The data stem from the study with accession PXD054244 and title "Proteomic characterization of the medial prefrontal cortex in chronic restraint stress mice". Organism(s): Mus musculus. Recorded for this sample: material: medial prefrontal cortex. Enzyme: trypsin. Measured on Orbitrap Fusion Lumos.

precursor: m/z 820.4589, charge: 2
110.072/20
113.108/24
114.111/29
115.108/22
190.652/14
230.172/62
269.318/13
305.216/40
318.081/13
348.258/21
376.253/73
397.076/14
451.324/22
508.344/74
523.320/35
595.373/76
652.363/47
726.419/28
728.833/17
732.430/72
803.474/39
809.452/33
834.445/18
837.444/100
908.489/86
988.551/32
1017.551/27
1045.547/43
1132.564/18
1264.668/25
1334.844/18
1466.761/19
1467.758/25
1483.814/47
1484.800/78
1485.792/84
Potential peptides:
  (+304.21)-AFEGQAHSGK(+304.21) (prob. 99%)
Elemental formula: C60[13C]14H116N16[15N]4O21; Calculated monoisotopic mass: 1638.8975 Da; Matched intensity: 63%; Cleavages seen: 8 of 9; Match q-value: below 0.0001; From protein: Solute carrier family 2, facilitated glucose transporter member 3 (Slc2a3, P32037); Organism: Mus musculus; Order not fixed by the main ion series: G4-Q5
Peak assignments:
- 110.072: imm(H)
- 305.216: whole tag
- 348.258: a1
- 376.253: b1
- 451.324: y1
- 508.344: y2
- 523.320: b2
- 595.373: y3
- 652.363: b3
- 732.430: y4
- 803.474: y5
- 809.452: a5
- 837.444: b5
- 908.489: b6
- 988.551: y7
- 1017.551: a7
- 1045.547: b7
- 1132.564: b8
- 1264.668: y9